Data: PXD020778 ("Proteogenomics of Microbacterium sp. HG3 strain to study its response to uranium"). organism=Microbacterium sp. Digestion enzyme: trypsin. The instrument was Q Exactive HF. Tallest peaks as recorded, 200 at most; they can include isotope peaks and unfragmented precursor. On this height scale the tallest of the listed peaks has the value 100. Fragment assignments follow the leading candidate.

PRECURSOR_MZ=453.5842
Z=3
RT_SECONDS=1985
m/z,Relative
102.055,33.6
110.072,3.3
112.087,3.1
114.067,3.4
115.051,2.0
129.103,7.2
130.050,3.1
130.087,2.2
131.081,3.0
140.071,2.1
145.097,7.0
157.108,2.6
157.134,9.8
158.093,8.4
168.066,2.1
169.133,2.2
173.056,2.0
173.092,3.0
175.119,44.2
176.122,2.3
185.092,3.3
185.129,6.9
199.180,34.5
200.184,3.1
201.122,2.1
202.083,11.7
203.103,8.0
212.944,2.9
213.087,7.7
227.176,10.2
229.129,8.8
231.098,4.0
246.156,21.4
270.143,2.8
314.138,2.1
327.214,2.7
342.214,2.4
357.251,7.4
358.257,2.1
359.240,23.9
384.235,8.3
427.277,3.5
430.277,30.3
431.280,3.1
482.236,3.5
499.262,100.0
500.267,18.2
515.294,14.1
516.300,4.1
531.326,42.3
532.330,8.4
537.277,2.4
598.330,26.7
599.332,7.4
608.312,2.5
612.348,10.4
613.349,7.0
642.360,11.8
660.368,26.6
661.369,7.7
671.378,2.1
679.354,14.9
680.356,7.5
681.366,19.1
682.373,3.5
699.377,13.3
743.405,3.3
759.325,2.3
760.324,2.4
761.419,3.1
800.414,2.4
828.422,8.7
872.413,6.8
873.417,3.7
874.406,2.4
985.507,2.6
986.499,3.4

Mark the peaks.
102.055 immonium E, 112.087 immonium R-NH3, 145.097 int(TA-CO), 157.108 y1-H2O+, 157.134 int(AI-CO), 158.093 y1-NH3+, 173.056 int(GD), 173.092 int(TA), 175.119 y1+, 176.122 y1+ isotope, 185.129 int(AI), 201.122 int(VT), 203.103 int(TE-CO), 213.087 int(TE-H2O), 229.129 y2-NH3+, 231.098 int(TE), 246.156 y2+, 327.214 b3+, 342.214 y3-NH3+, 359.240 y3+, 384.235 b4+, 430.277 y4+, 431.280 y4+ isotope, 482.236 b5-NH3+, 499.262 b5+, 500.267 b5+ isotope, 531.326 y5+, 532.330 y5+ isotope, 598.330 b6+, 599.332 b6+ isotope, 642.360 y6-H2O+, 660.368 y6+, 661.369 y6+ isotope, 681.366 b7-H2O+, 682.373 b7-H2O+ isotope, 699.377 b7+, 743.405 y7-H2O+, 761.419 y7+, 828.422 b8+

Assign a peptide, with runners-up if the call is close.
#1 RGIGDVTETAIAR (99%)

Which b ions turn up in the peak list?
b3, b4, b5, b6, b7 and b8.